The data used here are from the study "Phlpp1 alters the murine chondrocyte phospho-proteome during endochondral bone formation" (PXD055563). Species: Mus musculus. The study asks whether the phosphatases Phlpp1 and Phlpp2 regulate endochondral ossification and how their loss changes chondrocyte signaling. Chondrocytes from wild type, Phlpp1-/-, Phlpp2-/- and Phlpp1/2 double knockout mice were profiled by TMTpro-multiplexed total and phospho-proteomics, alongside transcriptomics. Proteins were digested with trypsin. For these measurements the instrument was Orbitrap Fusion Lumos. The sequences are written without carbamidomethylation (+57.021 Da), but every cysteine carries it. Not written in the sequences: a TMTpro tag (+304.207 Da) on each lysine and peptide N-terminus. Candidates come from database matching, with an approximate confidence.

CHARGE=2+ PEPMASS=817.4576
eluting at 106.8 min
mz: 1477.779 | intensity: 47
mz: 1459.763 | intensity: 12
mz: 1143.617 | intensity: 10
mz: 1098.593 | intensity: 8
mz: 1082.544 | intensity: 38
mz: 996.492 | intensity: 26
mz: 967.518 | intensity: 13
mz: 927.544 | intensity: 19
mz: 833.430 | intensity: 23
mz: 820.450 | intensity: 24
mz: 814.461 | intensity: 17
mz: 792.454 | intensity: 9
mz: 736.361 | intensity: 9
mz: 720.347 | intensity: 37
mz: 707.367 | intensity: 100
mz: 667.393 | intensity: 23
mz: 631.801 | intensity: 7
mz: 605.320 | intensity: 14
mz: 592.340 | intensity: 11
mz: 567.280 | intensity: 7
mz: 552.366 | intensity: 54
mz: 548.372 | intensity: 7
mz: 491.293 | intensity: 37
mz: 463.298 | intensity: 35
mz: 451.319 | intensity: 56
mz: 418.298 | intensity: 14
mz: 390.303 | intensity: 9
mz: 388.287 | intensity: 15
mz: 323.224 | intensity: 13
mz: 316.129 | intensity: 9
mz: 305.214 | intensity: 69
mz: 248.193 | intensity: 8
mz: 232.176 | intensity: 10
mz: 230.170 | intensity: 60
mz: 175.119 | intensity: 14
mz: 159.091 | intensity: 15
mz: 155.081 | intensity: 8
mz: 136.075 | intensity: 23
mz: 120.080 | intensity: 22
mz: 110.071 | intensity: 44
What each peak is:
451.319,y(1)
552.366,y(2)
667.393,y(3)
814.461,y(4)
927.544,y(5)
1143.617,y(7)
491.293,b(1)
592.340,b(2)
707.367,b(3)
820.450,b(4)
967.518,b(5)
1082.544,b(6)
463.298,a(1)
792.454,a(4)
120.080,Imm-F
159.091,Imm-W
305.214,whole tag
First choice: WTDLFDTK (prob. 99%)
Formula: C64[13C]14H118N12[15N]4O21
Intensity explained: 57%
Cleavages seen: 7 of 7
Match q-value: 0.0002
Taxon: Mus musculus